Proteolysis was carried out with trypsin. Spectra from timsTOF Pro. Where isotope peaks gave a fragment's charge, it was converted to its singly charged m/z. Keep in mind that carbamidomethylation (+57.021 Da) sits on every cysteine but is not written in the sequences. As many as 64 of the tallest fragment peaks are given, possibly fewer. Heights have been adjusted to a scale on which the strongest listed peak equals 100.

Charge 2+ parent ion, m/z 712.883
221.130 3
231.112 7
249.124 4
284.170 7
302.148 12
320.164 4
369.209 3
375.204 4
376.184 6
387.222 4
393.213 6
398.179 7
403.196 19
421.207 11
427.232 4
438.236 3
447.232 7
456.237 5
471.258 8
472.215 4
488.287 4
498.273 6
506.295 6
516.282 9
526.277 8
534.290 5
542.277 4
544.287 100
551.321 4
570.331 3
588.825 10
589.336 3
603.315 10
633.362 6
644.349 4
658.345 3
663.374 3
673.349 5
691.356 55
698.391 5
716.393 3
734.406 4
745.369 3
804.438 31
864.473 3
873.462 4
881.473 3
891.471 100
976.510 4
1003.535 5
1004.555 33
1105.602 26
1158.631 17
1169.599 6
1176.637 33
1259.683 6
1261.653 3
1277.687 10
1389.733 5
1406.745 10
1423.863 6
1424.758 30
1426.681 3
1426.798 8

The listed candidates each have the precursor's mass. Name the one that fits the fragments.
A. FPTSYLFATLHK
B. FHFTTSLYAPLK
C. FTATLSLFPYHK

C.

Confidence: firm
Fragment annotation: a2 = 221.130, b2-18 = 231.112, b2 = 249.124, y2 = 284.170, b3-18 = 302.148, b3 = 320.164, int TATL = 387.222, a4 = 393.213, int PYH = 398.179, b4-18 = 403.196, b4 = 421.207, y3 = 447.232, a5 = 506.295, b5-18 = 516.282, y4-18 = 526.277, b5 = 534.290, y4 = 544.287, y10(2+) = 588.825, b6-18 = 603.315, y5 = 691.356, b7-18 = 716.393, b7 = 734.406, y6 = 804.438, y7-18 = 873.462, b8 = 881.473, y7 = 891.471, y8 = 1004.555, y9 = 1105.602, y10-18 = 1158.631, y10 = 1176.637, y11-18 = 1259.683, y11 = 1277.687, prec = 1424.758